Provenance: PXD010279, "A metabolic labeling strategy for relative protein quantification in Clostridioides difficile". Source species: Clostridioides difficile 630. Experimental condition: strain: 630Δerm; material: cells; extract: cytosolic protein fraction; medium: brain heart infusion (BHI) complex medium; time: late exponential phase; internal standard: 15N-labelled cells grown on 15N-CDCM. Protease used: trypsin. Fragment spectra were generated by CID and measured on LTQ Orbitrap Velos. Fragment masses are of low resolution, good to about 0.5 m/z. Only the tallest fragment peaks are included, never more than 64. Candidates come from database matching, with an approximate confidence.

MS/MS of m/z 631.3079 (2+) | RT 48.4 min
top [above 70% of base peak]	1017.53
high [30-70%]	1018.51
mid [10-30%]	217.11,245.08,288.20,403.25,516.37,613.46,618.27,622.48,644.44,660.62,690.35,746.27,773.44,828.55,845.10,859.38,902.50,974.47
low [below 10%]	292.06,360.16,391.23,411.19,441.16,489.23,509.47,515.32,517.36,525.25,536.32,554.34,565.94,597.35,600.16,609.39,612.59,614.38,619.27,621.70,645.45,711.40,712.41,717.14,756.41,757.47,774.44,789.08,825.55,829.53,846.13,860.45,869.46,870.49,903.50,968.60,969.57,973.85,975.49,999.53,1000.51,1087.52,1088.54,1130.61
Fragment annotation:
217.11 → a2
245.08 → b2
288.20 → y2
360.16 → b3
403.25 → y3
489.23 → b4
509.47 → y8 2+
516.37 → y4
517.36 → y4 isotope
565.94 → y9 2+
600.16 → b5-H2O
618.27 → b5
622.48 → p-H2O 2+
644.44 → y5
645.45 → y5 isotope
746.27 → b6
756.41 → y6-NH3
773.44 → y6
774.44 → y6 isotope
859.38 → b7
860.45 → b7 isotope
902.50 → y7
903.50 → y7 isotope
974.47 → b8
975.49 → b8 isotope
999.53 → y8-H2O
1017.53 → y8
1018.51 → y8 isotope
1087.52 → b9
1088.54 → b9 isotope
1130.61 → y9
Call: MIDEEQLDIR
Estimated confidence: 99%
Modified residues: none | Chemical formula: C52H88N14O20S | Theoretical neutral mass: 1260.6020 Da | From protein: UPF0210 protein CD630_26260 (CD630_26260, Q182V9) | Neutral mass: 1260.601 Da | Order not fixed by the main ion series: none